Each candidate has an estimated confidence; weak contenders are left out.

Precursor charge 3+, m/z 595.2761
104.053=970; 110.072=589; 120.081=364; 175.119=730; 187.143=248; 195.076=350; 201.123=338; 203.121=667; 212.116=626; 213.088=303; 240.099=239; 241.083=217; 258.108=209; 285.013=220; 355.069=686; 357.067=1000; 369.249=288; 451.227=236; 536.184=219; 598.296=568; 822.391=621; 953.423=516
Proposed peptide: QEMVETLMSHFFER [0.90]
Molecular formula: C78H118N20O24S2; Explained intensity: 52%; Backbone bonds with an ion: 6 of 13; Protein match: DNA mismatch repair protein MutS (mutS, P49849); Species: Bacillus subtilis; Precursor neutral mass: 1782.806 Da
Annotation: 104.053 (imm(M)), 175.119 (y(1)), 822.391 (y(6)), 110.072 (imm(H)), 598.296 (y(4)), 953.423 (y(7)), 120.081 (imm(F)), 240.099 (b(2)-H2O), 451.227 (y(3)), 241.083 (b(2)-NH3), 258.108 (b(2))

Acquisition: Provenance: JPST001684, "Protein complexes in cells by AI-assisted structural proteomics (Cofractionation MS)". Source organism: Bacillus subtilis subsp. subtilis str. 168. Conditions of this sample: strain: 168. Digestion protease: trypsin. Spectra from Q Exactive.